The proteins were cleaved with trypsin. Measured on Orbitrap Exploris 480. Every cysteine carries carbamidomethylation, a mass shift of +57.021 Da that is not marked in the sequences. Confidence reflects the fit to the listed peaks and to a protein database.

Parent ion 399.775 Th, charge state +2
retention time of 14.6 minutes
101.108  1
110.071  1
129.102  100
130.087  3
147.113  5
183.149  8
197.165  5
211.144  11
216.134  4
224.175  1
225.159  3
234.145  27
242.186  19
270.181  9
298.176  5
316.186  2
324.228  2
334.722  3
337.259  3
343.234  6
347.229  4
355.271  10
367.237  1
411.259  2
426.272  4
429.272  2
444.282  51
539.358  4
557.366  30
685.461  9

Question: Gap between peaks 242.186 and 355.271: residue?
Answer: A gap of 113.085 fits leucine or isoleucine (L/I), residue mass 113.084.

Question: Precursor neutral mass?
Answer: The calculation (m/z − 1.00728) × 2 returns 797.535 Da.

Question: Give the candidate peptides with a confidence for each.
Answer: LKIPISK
Estimated probability: 99%

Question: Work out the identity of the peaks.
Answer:
129.10 → y1-H2O
444.28 → y4
557.37 → y5
234.15 → y2
242.19 → b2
211.14 → int. IP
355.27 → b3
270.18 → y5-H2O^2+
685.46 → y6
183.15 → int. IP-CO
343.23 → y6^2+
147.11 → y1
298.18 → int. PIS
539.36 → y5-H2O
216.13 → y2-H2O
347.23 → y3
426.27 → y4-H2O
225.16 → b2-NH3
130.09 → y1-NH3
337.26 → b3-H2O
334.72 → y6-NH3^2+
324.23 → int. IPI
411.26 → int. IPIS
224.18 → b2-H2O
101.11 → imm(K)